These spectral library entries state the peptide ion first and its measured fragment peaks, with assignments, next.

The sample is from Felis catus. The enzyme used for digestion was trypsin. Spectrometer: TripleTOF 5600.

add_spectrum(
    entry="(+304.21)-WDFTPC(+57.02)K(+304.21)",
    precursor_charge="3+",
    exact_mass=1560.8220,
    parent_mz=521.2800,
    peak_mz=[127.085, 130.064, 139.087, 141.093, 143.098, 143.108, 145.101, 147.110, 149.115, 155.082, 159.092, 201.183, 203.182, 205.189, 215.119, 219.194, 221.194, 223.198, 230.094, 235.106, 258.087, 281.052, 304.216, 304.231, 305.208, 305.210, 376.280, 404.278, 404.299, 405.274, 418.294, 451.294, 451.315, 451.338, 463.298, 477.265, 489.363, 489.387, 491.292, 517.342, 517.352, 517.366, 562.347, 580.353, 581.375, 602.451, 606.309, 606.332, 607.354, 611.348, 630.450, 631.454, 677.408, 708.375, 708.395, 708.404, 725.390, 734.448, 735.422, 735.446, 753.380, 753.409, 831.487, 832.470],
    abundance=[10, 13, 10, 12, 18, 23, 31, 13, 10, 12, 10, 50, 23, 22, 10, 35, 19, 16, 11, 10, 10, 7, 8, 7, 13, 42, 19, 99, 17, 19, 9, 11, 64, 10, 11, 8, 10, 8, 22, 28, 26, 61, 7, 20, 8, 11, 100, 64, 8, 37, 25, 29, 13, 10, 12, 19, 15, 8, 9, 10, 14, 10, 8, 11],
    assignment=["", "", "", "", "", "", "", "", "", "", "imm W", "", "", "", "", "", "", "", "", "", "", "", "", "", "", "intact tag", "", "", "", "", "", "", "y1", "", "a1", "", "", "", "b1", "", "", "", "", "", "", "", "b2", "", "", "y2", "", "", "", "", "", "y3", "a3", "", "", "", "b3", "", "", ""]
)
Assignment confidence: near certain

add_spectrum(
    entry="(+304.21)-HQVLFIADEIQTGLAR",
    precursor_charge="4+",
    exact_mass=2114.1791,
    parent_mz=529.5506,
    peak_mz=[110.070, 143.098, 143.119, 145.100, 145.110, 149.116, 158.095, 159.078, 171.114, 175.116, 187.078, 201.188, 203.186, 213.087, 219.194, 221.193, 229.131, 230.156, 233.162, 242.150, 245.070, 246.163, 272.160, 300.156, 305.205, 314.186, 359.243, 362.245, 414.272, 416.267, 418.300, 442.269, 451.323, 452.290, 471.277, 473.291, 500.285, 517.287, 517.303, 517.319, 542.334, 570.308, 570.310, 570.333, 570.357, 610.347, 627.343, 627.385, 628.347, 641.415, 645.363, 645.385, 654.328, 669.388, 669.400, 669.409, 758.453, 782.467, 782.483, 782.497, 783.441, 902.542, 929.531, 929.550],
    abundance=[12, 14, 12, 12, 16, 12, 18, 14, 12, 43, 18, 16, 14, 12, 12, 12, 27, 14, 21, 12, 20, 18, 14, 21, 18, 12, 25, 20, 20, 49, 27, 53, 27, 14, 12, 18, 12, 29, 20, 86, 20, 35, 31, 49, 18, 18, 12, 14, 51, 30, 47, 45, 12, 14, 77, 21, 14, 33, 100, 29, 14, 16, 37, 45],
    assignment=["imm H", "", "internal GL-CO", "", "", "", "y1-NH3", "internal TG", "internal GL", "y1", "", "", "", "", "", "", "y2-NH3", "", "", "internal IQ", "", "", "internal TGL", "internal IAD", "", "y6-H2O^2", "y3", "", "a1", "y4", "", "b1", "", "", "", "", "y5-NH3", "", "y5", "", "a2", "", "", "b2", "", "", "", "", "y6-NH3", "a3", "y6", "", "", "", "b3", "", "y7", "", "b4", "", "", "", "", "b5"]
)
Assignment confidence: near certain

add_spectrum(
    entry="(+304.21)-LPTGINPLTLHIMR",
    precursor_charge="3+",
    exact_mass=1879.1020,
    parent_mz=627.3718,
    peak_mz=[110.070, 139.087, 141.096, 143.099, 143.108, 145.102, 149.120, 171.113, 175.120, 181.098, 183.149, 199.107, 201.186, 205.193, 212.106, 219.195, 223.156, 238.118, 251.143, 251.159, 304.224, 305.205, 305.216, 306.157, 308.170, 312.190, 341.217, 352.193, 390.284, 390.305, 418.294, 419.244, 440.283, 451.325, 465.278, 473.299, 483.256, 539.268, 556.289, 556.315, 562.341, 616.394, 669.385, 669.409, 673.410, 673.428, 675.413, 770.412, 770.432, 770.460, 786.503, 883.491, 883.548, 900.496, 900.552, 963.567, 980.538, 980.562, 980.580, 980.607, 981.567, 1094.586, 1094.619, 1105.562],
    abundance=[14, 6, 5, 4, 7, 7, 4, 5, 13, 4, 7, 4, 7, 4, 5, 6, 8, 9, 5, 7, 6, 9, 10, 10, 4, 8, 5, 7, 6, 9, 100, 6, 4, 10, 4, 8, 7, 7, 10, 7, 7, 5, 11, 5, 21, 10, 6, 16, 21, 14, 9, 7, 6, 4, 9, 4, 8, 5, 19, 13, 6, 5, 6, 5],
    assignment=["imm H", "", "", "", "", "", "", "internal GI", "y1", "internal PT-H2O", "", "internal PT", "", "", "", "", "", "", "", "", "", "", "", "y2", "", "internal PLT", "", "", "", "a1", "b1", "y3", "", "", "internal LTLH", "", "internal PTGIN", "y4-NH3", "", "", "", "b3", "y5", "", "b4", "", "internal PLTLHI", "", "y6", "", "b5", "", "", "", "b6", "", "", "y8", "b7-NH3", "", "", "", "y9", ""]
)
Assignment confidence: near certain

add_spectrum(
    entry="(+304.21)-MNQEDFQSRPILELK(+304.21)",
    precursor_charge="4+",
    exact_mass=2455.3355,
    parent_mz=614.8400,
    peak_mz=[104.054, 124.088, 132.081, 139.087, 141.095, 143.102, 143.111, 145.101, 145.111, 147.111, 149.118, 159.091, 175.120, 183.148, 201.186, 203.185, 205.192, 211.147, 215.141, 219.195, 221.198, 223.203, 227.115, 235.109, 241.080, 273.234, 276.135, 304.225, 305.212, 305.214, 319.233, 359.202, 408.256, 436.233, 436.254, 448.281, 451.316, 453.279, 468.277, 522.294, 531.321, 550.290, 550.312, 559.305, 559.320, 559.342, 564.396, 567.325, 646.333, 678.346, 694.439, 807.463, 824.443, 922.410, 922.441, 943.537, 1015.557, 1083.651, 1086.581, 1128.646, 1230.714, 1345.728, 1622.825, 1649.954],
    abundance=[9, 17, 13, 14, 15, 17, 14, 20, 17, 12, 9, 15, 9, 11, 70, 27, 24, 11, 10, 40, 19, 16, 9, 11, 8, 9, 9, 10, 37, 20, 8, 8, 17, 30, 100, 18, 63, 12, 13, 9, 11, 36, 18, 9, 9, 8, 24, 10, 12, 21, 11, 9, 10, 21, 10, 9, 14, 10, 10, 30, 9, 10, 8, 10],
    assignment=["imm M", "", "", "", "", "", "", "", "", "", "", "", "", "", "", "", "", "", "", "", "", "", "", "", "", "", "", "", "intact tag", "", "", "", "a1", "", "b1", "", "y1", "", "", "a2", "", "b2", "", "", "", "", "y2", "", "", "b3", "y9^2", "", "", "b5", "", "", "", "", "", "", "", "", "", "y11"]
)
Assignment confidence: near certain

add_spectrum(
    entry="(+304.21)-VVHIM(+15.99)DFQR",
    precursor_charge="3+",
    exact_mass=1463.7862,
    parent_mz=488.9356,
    peak_mz=[110.072, 136.077, 139.087, 141.094, 143.100, 145.103, 145.113, 147.110, 149.119, 157.100, 158.094, 161.112, 165.104, 166.065, 169.135, 175.120, 197.130, 201.184, 205.193, 219.194, 223.156, 226.117, 229.130, 235.110, 237.137, 251.149, 268.139, 269.122, 276.137, 286.149, 304.228, 305.209, 305.213, 305.227, 312.159, 346.144, 376.202, 376.283, 403.270, 403.293, 404.278, 416.201, 433.224, 450.246, 451.311, 475.355, 503.346, 519.259, 565.265, 565.289, 591.256, 612.405, 621.296, 621.427, 622.289, 640.407, 648.308, 649.288, 712.321, 761.373, 761.396, 761.417, 825.396, 898.457],
    abundance=[100, 6, 6, 6, 7, 7, 3, 4, 5, 4, 5, 3, 3, 5, 5, 21, 12, 7, 4, 5, 25, 5, 4, 5, 4, 4, 4, 4, 4, 7, 7, 18, 4, 3, 3, 3, 6, 18, 4, 5, 97, 3, 4, 42, 5, 12, 85, 3, 11, 8, 4, 3, 3, 5, 4, 22, 51, 3, 4, 6, 28, 13, 4, 9],
    assignment=["imm H", "", "", "", "", "", "", "", "", "", "y1-NH3", "", "", "", "", "y1", "", "", "", "", "internal HI-CO", "", "", "", "", "internal HI", "", "", "", "y2-NH3", "", "", "intact tag", "", "", "", "", "a1", "", "", "b1", "", "y3-NH3", "y3", "", "a2", "b2", "", "y4", "", "", "a3", "", "", "", "b3", "y5-CH4SO", "", "y5", "", "y6-CH4SO", "", "y6", "y7-CH4SO"]
)
Assignment confidence: near certain